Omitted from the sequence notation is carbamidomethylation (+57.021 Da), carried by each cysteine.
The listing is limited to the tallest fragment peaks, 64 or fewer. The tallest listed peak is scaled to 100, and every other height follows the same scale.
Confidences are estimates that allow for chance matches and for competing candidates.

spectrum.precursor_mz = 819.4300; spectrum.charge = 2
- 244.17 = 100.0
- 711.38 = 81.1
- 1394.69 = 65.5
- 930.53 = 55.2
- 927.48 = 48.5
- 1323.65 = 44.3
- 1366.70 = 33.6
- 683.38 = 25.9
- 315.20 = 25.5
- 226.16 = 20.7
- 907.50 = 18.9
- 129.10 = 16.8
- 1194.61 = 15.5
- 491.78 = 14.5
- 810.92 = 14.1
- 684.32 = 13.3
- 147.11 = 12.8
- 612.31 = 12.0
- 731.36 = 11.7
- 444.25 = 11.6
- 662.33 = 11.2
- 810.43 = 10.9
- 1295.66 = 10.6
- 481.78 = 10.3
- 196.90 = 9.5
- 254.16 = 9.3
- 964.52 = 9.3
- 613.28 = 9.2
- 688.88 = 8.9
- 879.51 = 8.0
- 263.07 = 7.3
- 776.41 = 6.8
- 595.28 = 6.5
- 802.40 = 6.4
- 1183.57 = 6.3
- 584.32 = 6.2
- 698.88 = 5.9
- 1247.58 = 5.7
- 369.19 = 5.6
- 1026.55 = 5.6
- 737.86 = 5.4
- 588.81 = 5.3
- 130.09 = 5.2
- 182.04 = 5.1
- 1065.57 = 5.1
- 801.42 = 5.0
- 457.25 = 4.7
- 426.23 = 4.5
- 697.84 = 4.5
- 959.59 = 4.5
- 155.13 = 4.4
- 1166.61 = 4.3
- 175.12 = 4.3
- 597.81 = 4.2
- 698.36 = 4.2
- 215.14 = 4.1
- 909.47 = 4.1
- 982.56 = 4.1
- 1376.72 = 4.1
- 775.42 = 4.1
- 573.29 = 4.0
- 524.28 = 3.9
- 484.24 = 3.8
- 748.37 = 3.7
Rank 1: PRDSGVVPVGTEEAPK
Confidence: almost certain
Elemental formula: C70H116N20O25 | Mass error: +2.1 ppm | Intensity explained: 78% | Protein match: Complex I assembly factor TMEM126B, mitochondrial (TMEM126B, Q8IUX1) | Organism: Homo sapiens | Observed mass: 1636.845 Da
Peak assignments:
y1-H2O 129.10
y1-NH3 130.09
y1 147.11
y2-H2O 226.16
y2 244.17
b2 254.16
y3 315.20
b3 369.19
y4-H2O 426.23
y4 444.25
internal-PVGTE 484.24
b11-H2O^2 524.28
y5 573.29
a6 584.32
b12-H2O^2 588.81
b6-NH3 595.28
b12^2 597.81
b6 612.31
internal-PVGTEE 613.28
b13^2 662.33
a7 683.38
b14^2 697.84
b7 711.38
y7 731.36
b15-NH3^2 737.86
parent-H2O^2 810.43
parent-NH3^2 810.92
a9 879.51
b9 907.50
y9-H2O 909.47
y9 927.48
b10 964.52
y10 1026.55
b11 1065.57
a12 1166.61
b12 1194.61
a13 1295.66
b13 1323.65
y14-H2O 1366.70
b14 1394.69

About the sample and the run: Sample species: Homo sapiens. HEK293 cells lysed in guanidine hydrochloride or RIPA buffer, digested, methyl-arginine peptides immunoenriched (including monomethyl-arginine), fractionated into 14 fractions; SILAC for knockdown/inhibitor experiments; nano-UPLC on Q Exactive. Sample details: strain: HEK293; material: cells; extract: total proteome; method: SILAC labelling; fraction: 12. Proteins were subjected to digestion with trypsin. Fragmentation used: HCD.